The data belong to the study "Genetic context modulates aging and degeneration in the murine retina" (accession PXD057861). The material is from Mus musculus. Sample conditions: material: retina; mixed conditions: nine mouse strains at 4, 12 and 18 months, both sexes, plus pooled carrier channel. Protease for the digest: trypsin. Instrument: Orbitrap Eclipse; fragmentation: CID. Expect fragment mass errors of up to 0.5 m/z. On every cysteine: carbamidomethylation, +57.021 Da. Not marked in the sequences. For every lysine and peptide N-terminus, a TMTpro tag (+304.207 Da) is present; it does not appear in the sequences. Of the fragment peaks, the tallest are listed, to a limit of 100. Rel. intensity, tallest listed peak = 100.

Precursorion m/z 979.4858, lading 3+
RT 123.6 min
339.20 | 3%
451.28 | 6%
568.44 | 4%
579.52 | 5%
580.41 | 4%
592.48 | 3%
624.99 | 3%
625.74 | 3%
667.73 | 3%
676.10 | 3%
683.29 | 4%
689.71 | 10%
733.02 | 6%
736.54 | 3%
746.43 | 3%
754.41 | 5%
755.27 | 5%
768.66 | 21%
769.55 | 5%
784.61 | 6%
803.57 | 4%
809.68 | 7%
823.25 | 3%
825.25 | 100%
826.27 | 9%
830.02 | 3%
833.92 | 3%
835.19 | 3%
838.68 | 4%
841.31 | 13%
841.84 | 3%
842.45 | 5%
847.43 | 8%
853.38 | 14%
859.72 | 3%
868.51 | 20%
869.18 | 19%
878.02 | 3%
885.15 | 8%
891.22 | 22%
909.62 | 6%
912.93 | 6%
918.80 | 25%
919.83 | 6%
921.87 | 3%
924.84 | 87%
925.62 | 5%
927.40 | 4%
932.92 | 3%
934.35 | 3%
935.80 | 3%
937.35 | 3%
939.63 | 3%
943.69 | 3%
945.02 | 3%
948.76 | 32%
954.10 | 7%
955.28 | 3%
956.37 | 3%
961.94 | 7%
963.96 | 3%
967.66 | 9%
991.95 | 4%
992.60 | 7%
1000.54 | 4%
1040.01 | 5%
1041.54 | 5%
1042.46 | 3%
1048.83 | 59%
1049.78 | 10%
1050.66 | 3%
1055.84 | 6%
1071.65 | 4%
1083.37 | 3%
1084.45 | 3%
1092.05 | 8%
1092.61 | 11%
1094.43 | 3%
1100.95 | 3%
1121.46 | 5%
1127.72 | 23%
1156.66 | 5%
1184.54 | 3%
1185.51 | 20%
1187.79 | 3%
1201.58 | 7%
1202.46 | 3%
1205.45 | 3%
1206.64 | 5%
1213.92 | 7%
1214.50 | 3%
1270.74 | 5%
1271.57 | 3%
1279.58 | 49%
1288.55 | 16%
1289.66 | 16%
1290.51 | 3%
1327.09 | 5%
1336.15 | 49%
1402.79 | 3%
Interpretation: YRLPSNVDQSALSCSLSADGMLTF
Match confidence: firm, 99%
Elemental formula: C120[13C]7H203N31[15N]2O42S2; Mass error: -0.8 ppm; Explained intensity: 47%; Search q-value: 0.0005; Protein match: Alpha-crystallin A chain (Cryaa, P24622); Peptide ends: one end was not made by the enzyme; Stretches of unproven order: Y1-Q9, S10-A11, S15-L16, G20-M21, T23-F24
Marked peaks:
683.29,y6
689.71,b9++
754.41,y7
768.66,b11++
825.25,b12++
841.31,y8
868.51,b13++
948.76,b14++
1041.54,y10
1042.46,y10 M+1
1048.83,b16++
1092.05,b17++
1127.72,b18++
1185.51,b19++
1201.58,y11
1202.46,y11 M+1
1279.58,b21++
1288.55,y12
1336.15,b22++